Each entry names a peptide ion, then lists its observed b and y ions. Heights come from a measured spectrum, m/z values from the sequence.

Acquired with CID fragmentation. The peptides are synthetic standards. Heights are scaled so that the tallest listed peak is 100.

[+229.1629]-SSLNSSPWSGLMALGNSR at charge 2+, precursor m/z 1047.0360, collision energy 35
317.20/4 <b1+>
376.19/6 <y3+>
404.23/12 <b2+>
433.22/9 <y4+>
517.32/14 <b3+>
546.30/8 <y5+>
617.34/14 <y6+>
631.36/30 <b4+>
644.83/1 <y12++>
688.34/2 <y13++>
718.39/28 <b5+>
731.86/2 <y14++>
748.38/19 <y7+>
788.88/8 <y15++>
805.43/52 <b6+>
861.46/6 <y8+>
902.48/2 <b7+>
918.48/25 <y9+>
1005.51/27 <y10+>
1088.56/12 <b8+>
1175.59/12 <b9+>
1191.59/7 <y11+>
1232.61/8 <b10+>
1288.65/100 <y12+>
1345.69/17 <b11+>
1375.68/28 <y13+>
1462.71/23 <y14+>
1476.74/14 <b12+>
1547.77/12 <b13+>
1576.75/19 <y15+>
1660.86/9 <b14+>
1689.84/6 <y16+>
1717.88/2 <b15+>
1776.87/8 <y17+>
1831.92/2 <b16+>
1918.95/5 <b17+>

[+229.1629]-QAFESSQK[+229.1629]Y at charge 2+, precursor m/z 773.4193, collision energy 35
358.23/28 <b1+>
421.23/1 <y5++>
429.27/25 <b2+>
485.76/1 <y6++>
539.34/15 <y2+>
559.29/2 <y7++>
576.33/18 <b3+>
594.81/2 <y8++>
667.40/10 <y3+>
682.88/100 <b8++>
705.38/35 <b4+>
754.43/14 <y4+>
792.41/9 <b5+>
841.46/44 <y5+>
879.44/8 <b6+>
970.50/23 <y6+>
1007.50/12 <b7+>
1117.57/31 <y7+>
1188.61/37 <y8+>

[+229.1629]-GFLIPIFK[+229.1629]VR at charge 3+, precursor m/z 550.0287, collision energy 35
175.12/7 <y1+>
274.19/2 <y2+>
287.19/4 <b1+>
389.76/5 <y4++>
434.26/50 <b2+>
446.30/2 <y5++>
494.83/100 <y6++>
551.37/1 <y7++>
607.91/14 <y8++>
631.45/5 <y3+>
660.43/71 <b4+>
681.45/11 <y9++>
687.95/21 <b8++>
737.48/30 <b9++>
778.51/9 <y4+>
870.57/4 <b6+>
891.60/3 <y5+>
988.65/41 <y6+>
1101.73/3 <y7+>

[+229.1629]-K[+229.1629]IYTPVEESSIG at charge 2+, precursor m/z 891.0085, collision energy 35
580.88/13 <b6++>
587.43/9 <b1+>
645.40/46 <b7++>
700.51/9 <b2+>
709.92/49 <b8++>
753.43/50 <b9++>
796.95/100 <b10++>
817.39/9 <y8+>
853.49/15 <b11++>
863.58/15 <b3+>
918.44/1 <y9+>
964.62/35 <b4+>
1160.74/13 <b6+>
1289.79/7 <b7+>
1418.83/4 <b8+>

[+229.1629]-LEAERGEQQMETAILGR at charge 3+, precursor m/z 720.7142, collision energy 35
229.66/13 <y4++>
232.14/4 <y2+>
315.70/2 <y6++>
343.25/10 <b1+>
345.22/12 <y3+>
380.22/2 <y7++>
414.74/14 <b5++>
443.25/3 <b6++>
445.74/1 <y8++>
458.31/9 <y4+>
472.30/24 <b2+>
507.77/38 <b7++>
529.35/13 <y5+>
543.33/8 <b3+>
571.80/18 <b8++>
573.80/10 <y10++>
630.39/34 <y6+>
635.83/36 <b9++>
638.32/4 <y11++>
666.83/2 <y12++>
672.38/35 <b4+>
701.35/31 <b10++>
744.88/33 <y13++>
759.44/24 <y7+>
765.87/52 <b11++>
809.40/5 <y14++>
816.40/32 <b12++>
828.48/3 <b5+>
844.92/49 <y15++>
851.92/100 <b13++>
885.50/3 <b6+>
890.48/25 <y8+>
908.46/56 <b14++>
909.44/47 <y16++>
965.00/15 <b15++>
993.51/35 <b16++>
1014.54/3 <b7+>
1018.53/10 <y9+>
1146.59/13 <y10+>
1270.66/1 <b9+>
1275.64/1 <y11+>
1332.66/11 <y12+>
1401.70/2 <b10+>

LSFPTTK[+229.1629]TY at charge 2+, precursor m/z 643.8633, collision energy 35
283.13/5 <y2+>
371.22/2 <y4++>
470.27/100 <y6++>
502.80/16 <b7++>
543.81/96 <y7++>
546.29/1 <b5+>
553.33/22 <b8++>
587.32/3 <y8++>
741.43/5 <y4+>
842.48/4 <y5+>
939.53/36 <y6+>
1004.60/8 <b7+>
1086.60/1 <y7+>

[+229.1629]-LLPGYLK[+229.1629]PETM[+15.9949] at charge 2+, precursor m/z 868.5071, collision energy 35
267.10/1 <y2+>
343.25/42 <b1+>
456.34/91 <b2+>
493.20/11 <y4+>
553.39/2 <b3+>
610.41/5 <b4+>
622.41/63 <b7++>
640.84/6 <y9++>
670.94/2 <b8++>
697.38/6 <y10++>
735.46/51 <b9++>
773.48/13 <b5+>
785.98/39 <b10++>
850.45/8 <y5+>
886.56/11 <b6+>
963.54/7 <y6+>
1126.60/4 <y7+>
1183.62/5 <y8+>
1243.82/31 <b7+>
1280.68/100 <y9+>
1393.76/13 <y10+>

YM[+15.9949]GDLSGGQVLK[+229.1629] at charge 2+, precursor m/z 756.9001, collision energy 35
311.11/10 <b2+>
368.13/3 <b3+>
376.28/92 <y1+>
415.77/5 <y6++>
459.28/3 <y7++>
483.15/19 <b4+>
489.36/100 <y2+>
573.34/5 <y9++>
588.43/49 <y3+>
596.24/22 <b5+>
601.85/10 <y10++>
675.37/9 <y11++>
683.27/25 <b6+>
716.49/37 <y4+>
740.29/25 <b7+>
773.51/34 <y5+>
797.31/7 <b8+>
830.53/89 <y6+>
917.56/95 <y7+>
925.37/18 <b9+>
1024.44/34 <b10+>
1030.65/33 <y8+>
1137.52/44 <b11+>
1145.67/4 <y9+>
1202.69/52 <y10+>

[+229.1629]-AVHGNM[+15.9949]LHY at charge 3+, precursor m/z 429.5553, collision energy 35
182.08/31 <y1+>
269.17/54 <b3++>
297.68/23 <b4++>
301.21/15 <b1+>
319.14/15 <y2+>
354.70/46 <b5++>
375.67/100 <y6++>
400.28/62 <b2+>
484.76/46 <b7++>
537.33/15 <b3+>
553.29/92 <b8++>
750.32/23 <y6+>

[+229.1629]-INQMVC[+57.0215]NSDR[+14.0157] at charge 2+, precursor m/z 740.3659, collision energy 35
304.16/2 <y2+>
343.25/30 <b1+>
391.19/4 <y3+>
457.30/24 <b2+>
505.24/8 <y4+>
585.36/29 <b3+>
665.27/21 <y5+>
716.40/54 <b4+>
764.34/20 <y6+>
815.46/64 <b5+>
895.38/23 <y7+>
975.50/21 <b6+>
1023.43/13 <y8+>
1089.54/14 <b7+>
1137.48/68 <y9+>
1176.57/7 <b8+>
1291.60/100 <b9+>

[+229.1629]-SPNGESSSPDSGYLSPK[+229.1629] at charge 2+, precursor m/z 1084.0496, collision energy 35
317.20/5 <b1+>
376.28/17 <y1+>
473.33/88 <y2+>
528.30/6 <b3+>
560.36/36 <y3+>
585.32/4 <b4+>
673.44/14 <y4+>
714.36/26 <b5+>
801.39/13 <b6+>
836.51/8 <y5+>
888.43/15 <b7+>
893.53/12 <y6+>
925.95/22 <y16++>
975.46/33 <b8+>
980.56/100 <y7+>
1095.59/3 <y8+>
1187.54/90 <b10+>
1192.64/47 <y9+>
1274.57/7 <b11+>
1279.67/13 <y10+>
1331.59/6 <b12+>
1366.71/9 <y11+>
1453.74/20 <y12+>
1494.65/18 <b13+>
1582.78/2 <y13+>
1607.74/28 <b14+>
1639.80/4 <y14+>
1694.77/33 <b15+>
1753.84/1 <y15+>
1850.90/13 <y16+>